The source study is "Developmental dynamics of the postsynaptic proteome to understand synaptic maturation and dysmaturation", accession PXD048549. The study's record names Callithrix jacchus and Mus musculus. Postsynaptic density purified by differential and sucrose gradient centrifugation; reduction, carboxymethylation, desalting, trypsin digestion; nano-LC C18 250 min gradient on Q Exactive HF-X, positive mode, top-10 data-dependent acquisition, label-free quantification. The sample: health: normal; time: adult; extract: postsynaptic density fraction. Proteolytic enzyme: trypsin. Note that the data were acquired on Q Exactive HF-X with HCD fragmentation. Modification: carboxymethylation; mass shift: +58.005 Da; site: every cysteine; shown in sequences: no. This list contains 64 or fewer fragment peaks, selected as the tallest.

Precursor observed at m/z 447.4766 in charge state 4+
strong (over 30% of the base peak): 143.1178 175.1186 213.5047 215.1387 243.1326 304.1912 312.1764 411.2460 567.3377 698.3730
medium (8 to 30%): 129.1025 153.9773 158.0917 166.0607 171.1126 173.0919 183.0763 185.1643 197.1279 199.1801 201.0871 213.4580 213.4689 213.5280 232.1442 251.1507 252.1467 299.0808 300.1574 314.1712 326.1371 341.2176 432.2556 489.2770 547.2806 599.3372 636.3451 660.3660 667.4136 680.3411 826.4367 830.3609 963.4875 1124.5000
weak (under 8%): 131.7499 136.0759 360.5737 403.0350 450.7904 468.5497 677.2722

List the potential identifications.
LEAVLHCHQMGVVHR - 99%

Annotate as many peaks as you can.
143.1178,internal AV-CO
158.0917,y1-NH3
171.1126,internal AV
173.0919,internal EA-CO
175.1186,y1
183.0763,internal EA-H2O
201.0871,internal EA
215.1387,a2
243.1326,b2
251.1507,internal LH
299.0808,internal HC
312.1764,y2
314.1712,b3
411.2460,y3
567.3377,y5
698.3730,y6
826.4367,y7
963.4875,y8
1124.5000,y9